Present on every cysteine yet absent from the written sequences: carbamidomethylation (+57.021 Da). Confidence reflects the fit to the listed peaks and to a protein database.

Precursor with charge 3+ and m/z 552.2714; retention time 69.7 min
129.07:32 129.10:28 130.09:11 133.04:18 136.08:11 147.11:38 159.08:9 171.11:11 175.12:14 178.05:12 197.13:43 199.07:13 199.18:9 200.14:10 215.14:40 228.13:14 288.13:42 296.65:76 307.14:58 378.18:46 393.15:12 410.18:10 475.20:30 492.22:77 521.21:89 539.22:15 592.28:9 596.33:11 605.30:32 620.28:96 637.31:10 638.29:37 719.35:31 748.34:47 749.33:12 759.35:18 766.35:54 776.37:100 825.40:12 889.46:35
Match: ESGHQVQIGNINACK [confident]
PTMs: only the fixed ones
Calculated mass: 1653.7893 Da
Error: +1.9 ppm
Share of listed intensity explained: 74%
From protein: T-complex protein 1 subunit gamma (cct-3, Q9N4J8)
Protein positions: 19-33
Neutral mass: 1653.792 Da
Order not fixed by the main ion series: E1-Q5
Assignments: 147.11 (y1); 307.14 (y2); 378.18 (y3); 492.22 (y4); 605.30 (y5); 719.35 (y6); 776.37 (y7); 889.46 (y8); 539.22 (b5); 638.29 (b6); 766.35 (b7); 129.10 (y1-H2O); 130.09 (y1-NH3); 475.20 (y4-NH3); 759.35 (y7-NH3); 199.07 (b2-H2O); 393.15 (b4-H2O); 521.21 (b5-H2O); 620.28 (b6-H2O); 748.34 (b7-H2O); 749.33 (b7-NH3); 171.11 (int(IG)); 200.14 (int(QV-CO)); 228.13 (int(QV)); 410.18 (int(SGHQ)); 133.04 (immonium C(cam))

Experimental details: Sample: Caenorhabditis elegans. Young adult worms sonicated in PTS buffer; biotinylated proteins enriched on streptavidin agarose; reduced, alkylated, trypsin digested, detergent removed, C18 desalted. Sample conditions: material: whole animals, neuronal proteins labelled by TurboID; genotype: pkc-1(nj3) loss of function; pan-neuronal TurboID; time: young adult; extract: streptavidin-enriched proteins, total peptides. Protease for the digest: trypsin. Instrument = Q Exactive HF; fragmentation = HCD.